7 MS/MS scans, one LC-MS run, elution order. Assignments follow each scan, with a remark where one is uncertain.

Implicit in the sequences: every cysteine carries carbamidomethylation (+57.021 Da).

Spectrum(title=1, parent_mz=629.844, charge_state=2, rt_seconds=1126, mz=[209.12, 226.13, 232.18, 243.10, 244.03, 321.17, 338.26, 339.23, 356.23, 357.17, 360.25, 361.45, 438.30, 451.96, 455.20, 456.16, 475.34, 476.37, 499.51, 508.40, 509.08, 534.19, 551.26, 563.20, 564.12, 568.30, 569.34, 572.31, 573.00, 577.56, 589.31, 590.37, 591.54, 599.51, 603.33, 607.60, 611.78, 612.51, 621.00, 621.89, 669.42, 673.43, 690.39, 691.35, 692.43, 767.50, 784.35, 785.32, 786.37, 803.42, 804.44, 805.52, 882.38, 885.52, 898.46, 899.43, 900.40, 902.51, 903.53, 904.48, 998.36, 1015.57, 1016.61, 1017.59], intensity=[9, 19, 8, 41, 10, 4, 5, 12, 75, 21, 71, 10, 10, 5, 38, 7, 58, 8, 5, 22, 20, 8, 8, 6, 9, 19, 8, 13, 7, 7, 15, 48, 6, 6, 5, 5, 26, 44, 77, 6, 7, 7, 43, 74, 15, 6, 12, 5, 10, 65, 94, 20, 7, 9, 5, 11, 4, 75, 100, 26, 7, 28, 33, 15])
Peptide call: NQIVITN(+0.98)DKGR
Estimated probability: 0.95
Modifications: deamidation on N7
Molecular formula: C52H91N17O19
Explained intensity: 72%
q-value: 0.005
Stretches of unproven order: G10-R11
Fragment annotation:
232.18 → y2
360.25 → y3
475.34 → y4
590.37 → y5
691.35 → y6
804.44 → y7
903.53 → y8
1016.61 → y9
509.08 → y9(2+)
573.00 → y10(2+)
243.10 → b2
356.23 → b3
455.20 → b4
568.30 → b5
669.42 → b6
784.35 → b7
899.43 → b8
572.31 → y5-H2O
673.43 → y6-H2O
786.37 → y7-H2O
885.52 → y8-H2O
226.13 → b2-NH3
338.26 → b3-H2O
339.23 → b3-NH3
438.30 → b4-NH3
551.26 → b5-NH3
767.50 → b7-NH3
882.38 → b8-NH3
621.00 → p-H2O(2+)
357.17 → b3+i
361.45 → y3+i
456.16 → b4+i
476.37 → y4+i
569.34 → b5+i
591.54 → y5+i
692.43 → y6+i
785.32 → b7+i
805.52 → y7+i
900.40 → b8+i
904.48 → y8+i
1017.59 → y9+i

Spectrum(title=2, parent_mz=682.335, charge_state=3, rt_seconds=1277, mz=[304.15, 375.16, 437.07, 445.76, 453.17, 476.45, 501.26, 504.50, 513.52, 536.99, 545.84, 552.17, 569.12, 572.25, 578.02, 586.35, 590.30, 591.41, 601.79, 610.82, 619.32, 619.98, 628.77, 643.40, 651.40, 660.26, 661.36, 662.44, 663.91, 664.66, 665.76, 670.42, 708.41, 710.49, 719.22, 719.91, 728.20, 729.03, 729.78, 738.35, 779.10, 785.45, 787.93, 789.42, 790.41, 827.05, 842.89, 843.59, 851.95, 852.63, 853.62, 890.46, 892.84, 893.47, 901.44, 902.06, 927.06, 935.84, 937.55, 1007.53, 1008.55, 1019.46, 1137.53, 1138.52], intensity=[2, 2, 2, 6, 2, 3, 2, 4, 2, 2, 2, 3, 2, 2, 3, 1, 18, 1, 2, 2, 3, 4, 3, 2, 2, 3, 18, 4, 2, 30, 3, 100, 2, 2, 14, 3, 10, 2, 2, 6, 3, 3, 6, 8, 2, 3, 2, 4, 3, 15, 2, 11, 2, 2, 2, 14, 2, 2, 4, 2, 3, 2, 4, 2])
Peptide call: ELVEVRNN(+0.98)AETQANTAER
Estimated probability: 0.50
Competing matches: ELVEVRN(+0.98)NAETQANTAER - 0.45
Fragment annotation (top candidate):
304.15 → y2
375.16 → y3
590.30 → y5
661.36 → y6
789.42 → y7
890.46 → y8
445.76 → y8(2+)
1019.46 → y9
660.26 → y12(2+)
738.35 → y13(2+)
787.93 → y14(2+)
852.63 → y15(2+)
902.06 → y16(2+)
628.77 → b11(2+)
728.20 → b13(2+)
785.45 → b14(2+)
643.40 → y6-H2O
937.55 → b8-H2O
1008.55 → b9-H2O
591.41 → y5+i
662.44 → y6+i
790.41 → y7+i

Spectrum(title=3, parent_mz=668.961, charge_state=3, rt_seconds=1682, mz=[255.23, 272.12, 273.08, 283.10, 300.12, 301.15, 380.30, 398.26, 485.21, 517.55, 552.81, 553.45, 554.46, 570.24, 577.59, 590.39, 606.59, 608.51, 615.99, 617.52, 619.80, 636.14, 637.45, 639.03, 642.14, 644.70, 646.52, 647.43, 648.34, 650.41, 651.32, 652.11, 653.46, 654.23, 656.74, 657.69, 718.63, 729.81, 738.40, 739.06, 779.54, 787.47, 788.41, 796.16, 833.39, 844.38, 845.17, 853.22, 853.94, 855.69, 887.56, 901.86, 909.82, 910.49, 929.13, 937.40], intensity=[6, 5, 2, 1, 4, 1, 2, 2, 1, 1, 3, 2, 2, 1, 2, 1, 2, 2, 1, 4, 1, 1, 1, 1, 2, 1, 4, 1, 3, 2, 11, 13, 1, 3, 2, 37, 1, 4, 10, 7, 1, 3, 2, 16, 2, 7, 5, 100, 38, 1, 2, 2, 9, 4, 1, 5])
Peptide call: WLN(+0.98)DNQEASLDEYNHR
Estimated probability: 0.70
Competing matches: WLNDN(+0.98)QEASLDEYNHR - 0.15; WLNDNQ(+0.98)EASLDEYNHR - 0.05
Fragment annotation (top candidate):
833.39 → y6
552.81 → y9(2+)
617.52 → y10(2+)
738.40 → y12(2+)
796.16 → y13(2+)
853.22 → y14(2+)
909.82 → y15(2+)
300.12 → b2
844.38 → y14-H2O(2+)
272.12 → a2

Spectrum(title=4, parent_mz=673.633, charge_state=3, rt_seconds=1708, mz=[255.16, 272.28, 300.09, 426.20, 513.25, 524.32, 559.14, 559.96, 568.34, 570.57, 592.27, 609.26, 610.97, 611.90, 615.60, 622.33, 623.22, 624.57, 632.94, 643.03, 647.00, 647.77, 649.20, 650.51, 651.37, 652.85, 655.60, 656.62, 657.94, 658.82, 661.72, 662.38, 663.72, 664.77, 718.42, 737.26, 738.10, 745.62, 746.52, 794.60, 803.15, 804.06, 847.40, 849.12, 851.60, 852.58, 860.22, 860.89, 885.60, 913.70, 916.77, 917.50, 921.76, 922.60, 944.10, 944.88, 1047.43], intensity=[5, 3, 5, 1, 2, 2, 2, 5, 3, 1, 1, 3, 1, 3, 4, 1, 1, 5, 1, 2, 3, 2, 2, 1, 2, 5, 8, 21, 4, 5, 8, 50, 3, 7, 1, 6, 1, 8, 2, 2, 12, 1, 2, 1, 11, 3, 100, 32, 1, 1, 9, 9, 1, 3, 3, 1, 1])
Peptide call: WLN(+0.98)DNQEASLEEYNHR
Estimated probability: 0.60
Competing matches: WLNDN(+0.98)QEASLEEYNHR - 0.20; WLNDNQ(+0.98)EASLEEYNHR - 0.15
Fragment annotation (top candidate):
559.96 → y9(2+)
624.57 → y10(2+)
745.62 → y12(2+)
803.15 → y13(2+)
860.22 → y14(2+)
916.77 → y15(2+)
611.90 → y15(3+)
300.09 → b2
851.60 → y14-H2O(2+)
272.28 → a2

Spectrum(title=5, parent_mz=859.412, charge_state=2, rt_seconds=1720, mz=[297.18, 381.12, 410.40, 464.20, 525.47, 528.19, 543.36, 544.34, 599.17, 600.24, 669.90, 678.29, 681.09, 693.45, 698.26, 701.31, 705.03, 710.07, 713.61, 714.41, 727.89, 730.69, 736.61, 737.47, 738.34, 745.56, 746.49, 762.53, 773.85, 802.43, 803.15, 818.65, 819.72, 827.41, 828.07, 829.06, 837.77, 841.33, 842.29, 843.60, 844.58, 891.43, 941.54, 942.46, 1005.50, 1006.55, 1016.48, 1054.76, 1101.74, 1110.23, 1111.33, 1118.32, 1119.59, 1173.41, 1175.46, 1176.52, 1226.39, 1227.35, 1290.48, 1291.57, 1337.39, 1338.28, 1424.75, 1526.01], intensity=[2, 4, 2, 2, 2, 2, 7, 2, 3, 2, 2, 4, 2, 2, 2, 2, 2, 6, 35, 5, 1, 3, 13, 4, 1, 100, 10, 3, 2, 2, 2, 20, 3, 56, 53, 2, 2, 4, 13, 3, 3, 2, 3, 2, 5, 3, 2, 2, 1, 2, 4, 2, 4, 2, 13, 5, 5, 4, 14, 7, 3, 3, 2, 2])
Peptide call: IDAKN(+0.98)GLENYAFSM(+15.99)K
Estimated probability: 0.99
Modifications: deamidation on N5 and oxidation on M14
Molecular formula: C75H116N18O26S
Explained intensity: 53%
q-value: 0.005
Stretches of unproven order: G6-L7, M14-K15
Fragment annotation:
381.12 → y3
528.19 → y4
599.17 → y5
762.53 → y6
1005.50 → y8
1175.46 → y10
1290.48 → y11
710.07 → y12(2+)
745.56 → y13(2+)
803.15 → y14(2+)
543.36 → b5
713.61 → b7
842.29 → b8
1119.59 → b10
1424.75 → b13
736.61 → y13-H2O(2+)
410.40 → b4-H2O
1173.41 → b11-NH3
544.34 → b5+i
714.41 → b7+i
1006.55 → y8+i
1176.52 → y10+i
1291.57 → y11+i

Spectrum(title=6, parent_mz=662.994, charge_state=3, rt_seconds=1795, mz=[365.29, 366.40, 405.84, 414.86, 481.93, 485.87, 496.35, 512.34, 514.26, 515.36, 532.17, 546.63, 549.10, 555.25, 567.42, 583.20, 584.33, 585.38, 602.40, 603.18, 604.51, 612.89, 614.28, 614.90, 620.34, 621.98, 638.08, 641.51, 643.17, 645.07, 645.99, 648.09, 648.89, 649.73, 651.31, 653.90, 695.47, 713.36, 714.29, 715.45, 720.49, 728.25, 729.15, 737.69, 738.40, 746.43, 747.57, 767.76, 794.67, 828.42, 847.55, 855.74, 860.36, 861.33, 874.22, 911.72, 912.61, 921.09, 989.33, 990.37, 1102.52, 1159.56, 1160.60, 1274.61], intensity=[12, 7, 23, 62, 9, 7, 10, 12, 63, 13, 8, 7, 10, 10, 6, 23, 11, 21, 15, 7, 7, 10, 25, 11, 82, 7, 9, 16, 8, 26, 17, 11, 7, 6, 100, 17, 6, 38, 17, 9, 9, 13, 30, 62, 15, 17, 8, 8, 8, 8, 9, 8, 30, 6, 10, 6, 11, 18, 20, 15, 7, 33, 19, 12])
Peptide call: ERIDAKN(+0.98)GLENYAFSMK
Estimated probability: 0.98
Modifications: deamidation on N7
Molecular formula: C86H135N23O29S
Explained intensity: 57%
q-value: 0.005
Stretches of unproven order: R2-D4, M16-K17
Fragment annotation:
365.29 → y3
512.34 → y4
583.20 → y5
746.43 → y6
860.36 → y7
989.33 → y8
1102.52 → y9
1159.56 → y10
1274.61 → y11
638.08 → y11(2+)
737.69 → y13(2+)
620.34 → y16(3+)
514.26 → b4
585.38 → b5
713.36 → b6
828.42 → b7
738.40 → b13(2+)
855.74 → b15(2+)
567.42 → b5-H2O
695.47 → b6-H2O
555.25 → b10-H2O(2+)
414.86 → b7(2+) or b11(3+)
728.25 → y6-H2O or y13-H2O(2+)
515.36 → b4+i
584.33 → y5+i
714.29 → b6+i
747.57 → y6+i
861.33 → y7+i
990.37 → y8+i
1160.60 → y10+i

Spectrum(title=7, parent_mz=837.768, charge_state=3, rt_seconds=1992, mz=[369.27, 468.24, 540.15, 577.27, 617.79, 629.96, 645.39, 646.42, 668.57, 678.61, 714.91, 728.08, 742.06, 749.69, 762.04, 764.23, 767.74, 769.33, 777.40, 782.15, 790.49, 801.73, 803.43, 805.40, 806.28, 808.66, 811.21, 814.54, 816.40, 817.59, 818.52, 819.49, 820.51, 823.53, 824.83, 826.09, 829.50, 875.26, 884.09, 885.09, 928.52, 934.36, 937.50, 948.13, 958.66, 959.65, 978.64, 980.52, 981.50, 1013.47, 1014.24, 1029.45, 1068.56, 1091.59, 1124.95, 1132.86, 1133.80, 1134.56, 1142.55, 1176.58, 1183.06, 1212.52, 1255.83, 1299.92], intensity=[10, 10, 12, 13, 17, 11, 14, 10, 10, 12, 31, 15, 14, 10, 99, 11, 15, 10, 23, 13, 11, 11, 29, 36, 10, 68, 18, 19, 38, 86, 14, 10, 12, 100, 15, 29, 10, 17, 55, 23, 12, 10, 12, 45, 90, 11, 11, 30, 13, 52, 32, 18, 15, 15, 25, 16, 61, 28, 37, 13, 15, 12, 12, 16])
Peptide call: none found

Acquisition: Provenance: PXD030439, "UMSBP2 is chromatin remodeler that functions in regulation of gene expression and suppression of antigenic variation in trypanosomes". Species of origin: Trypanosoma brucei. Recorded for this sample: material: cell lysate; treatment: affinity pull-down with TbUMSBP2 bait; extract: high-salt eluate, SDS-PAGE gel band, tryptic digest. Proteolysis was carried out with trypsin. The instrument in this experiment was LTQ Orbitrap; ions were fragmented by CID. MS2 resolution: low (0.5 m/z tolerance).